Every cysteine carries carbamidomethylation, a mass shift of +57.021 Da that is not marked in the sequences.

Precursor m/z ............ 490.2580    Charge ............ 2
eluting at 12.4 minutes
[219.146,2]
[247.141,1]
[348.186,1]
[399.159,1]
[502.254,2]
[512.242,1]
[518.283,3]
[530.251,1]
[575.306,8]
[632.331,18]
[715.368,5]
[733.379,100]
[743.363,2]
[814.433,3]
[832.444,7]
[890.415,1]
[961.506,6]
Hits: {"VFSNQSLGK": "60%"}
What each peak is:
[219.146,2] (a2)
[247.141,1] (b2)
[348.186,1] (n/a)
[399.159,1] (n/a)
[502.254,2] (n/a)
[512.242,1] (n/a)
[518.283,3] (n/a)
[530.251,1] (n/a)
[575.306,8] (n/a)
[632.331,18] (n/a)
[715.368,5] (y7-H2O)
[733.379,100] (y7)
[743.363,2] (n/a)
[814.433,3] (n/a)
[832.444,7] (n/a)
[890.415,1] (n/a)
[961.506,6] (n/a)

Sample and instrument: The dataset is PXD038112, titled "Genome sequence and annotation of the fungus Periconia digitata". The sample was prepared from Periconia digitata. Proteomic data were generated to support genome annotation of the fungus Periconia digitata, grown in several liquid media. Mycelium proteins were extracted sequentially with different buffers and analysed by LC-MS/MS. Sample conditions: strain: Y3 (CNCM I-4278); material: mycelium. enzyme=trypsin. Instrument for these spectra: timsTOF Pro.